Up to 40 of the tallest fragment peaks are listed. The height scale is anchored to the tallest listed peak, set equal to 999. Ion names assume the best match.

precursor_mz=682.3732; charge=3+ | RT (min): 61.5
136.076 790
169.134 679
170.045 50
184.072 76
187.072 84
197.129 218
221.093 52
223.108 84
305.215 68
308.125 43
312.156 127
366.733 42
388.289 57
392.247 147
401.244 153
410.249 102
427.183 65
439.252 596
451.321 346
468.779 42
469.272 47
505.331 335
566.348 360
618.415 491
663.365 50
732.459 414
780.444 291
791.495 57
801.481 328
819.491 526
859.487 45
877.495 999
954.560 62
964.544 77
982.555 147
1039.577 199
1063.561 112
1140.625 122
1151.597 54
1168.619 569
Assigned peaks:
451.321,y1
566.348,y2
780.444,y4
877.495,y5
439.252,y5++
1063.561,y7
392.247,b1
505.331,b2
618.415,b3
732.459,b4
819.491,b5
982.555,b6
1039.577,b7
1168.619,b8
663.365,y3-H2O
859.487,y5-H2O
801.481,b5-H2O
964.544,b6-H2O
1151.597,b8-NH3
791.495,a5
954.560,a6
1140.625,a8
169.134,int. PV-CO
187.072,int. GE
197.129,int. PV
221.093,int. YG
308.125,int. SYG
312.156,int. PVD
427.183,int. PVDD
136.076,immonium Y
305.215,cleaved tag
Best candidate: (tmtpro)-SLLNSYGEPVDDK(tmtpro) - 0.99
Mods: a TMTpro tag on the N-terminus and a TMTpro tag on K13 | Elemental formula: C78[13C]14H147N17[15N]4O30 | Monoisotopic mass: 2044.0974 Da | Mass error: +0.2 ppm | Share of listed intensity explained: 93% | Backbone bonds with an ion: 11 of 12 | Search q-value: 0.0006 | From protein: Dynamin-1-like protein (Dnm1l, Q8K1M6) | Precursor neutral mass: 2044.098 Da | Peptide ends: one end was not made by the enzyme | Residues whose order the peaks leave open: V10-D11

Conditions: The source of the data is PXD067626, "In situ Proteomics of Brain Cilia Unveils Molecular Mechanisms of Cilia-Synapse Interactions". The sample comes from Mus musculus. Conditions of this sample: extract: streptavidin-enriched biotinylated proteins; fraction: fraction 4. Digestion of the proteins employed trypsin. Peptides were fragmented with HCD.